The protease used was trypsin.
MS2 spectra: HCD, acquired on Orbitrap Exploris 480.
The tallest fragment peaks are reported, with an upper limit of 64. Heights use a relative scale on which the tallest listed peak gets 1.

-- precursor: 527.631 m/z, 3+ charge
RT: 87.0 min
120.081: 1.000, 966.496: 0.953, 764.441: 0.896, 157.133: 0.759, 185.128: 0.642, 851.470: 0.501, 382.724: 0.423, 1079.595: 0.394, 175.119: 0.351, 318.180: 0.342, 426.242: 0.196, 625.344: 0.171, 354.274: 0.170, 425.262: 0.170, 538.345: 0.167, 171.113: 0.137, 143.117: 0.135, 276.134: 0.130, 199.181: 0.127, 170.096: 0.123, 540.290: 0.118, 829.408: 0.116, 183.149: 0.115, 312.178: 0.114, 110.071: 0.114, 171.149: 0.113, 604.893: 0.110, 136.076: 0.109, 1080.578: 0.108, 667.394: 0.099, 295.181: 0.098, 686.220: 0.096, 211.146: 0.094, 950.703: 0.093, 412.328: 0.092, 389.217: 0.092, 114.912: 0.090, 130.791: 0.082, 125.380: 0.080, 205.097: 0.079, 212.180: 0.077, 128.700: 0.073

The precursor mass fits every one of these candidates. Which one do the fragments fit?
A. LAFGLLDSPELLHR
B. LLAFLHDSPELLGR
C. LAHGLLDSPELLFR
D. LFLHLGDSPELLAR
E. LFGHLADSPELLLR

Answer: A
Count of matched b and y ions: 15 for A, 1 for B, 2 for C, 1 for D and 2 for E.

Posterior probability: 99%
Explained peaks:
120.081	Imm-F
966.496	y8
764.441	y6
157.133	a2
185.128	b2
851.470	y7
382.724	y6^2
1079.595	y9
175.119	y1
318.180	int(FGL)
426.242	y7^2
625.344	y11^2
425.262	y3
538.345	y4
171.113	int(GL)
143.117	int(GL-28)
276.134	int(AFG)
540.290	y9^2
312.178	y2
110.071	Imm-H
667.394	y5
389.217	b4
205.097	int(FG)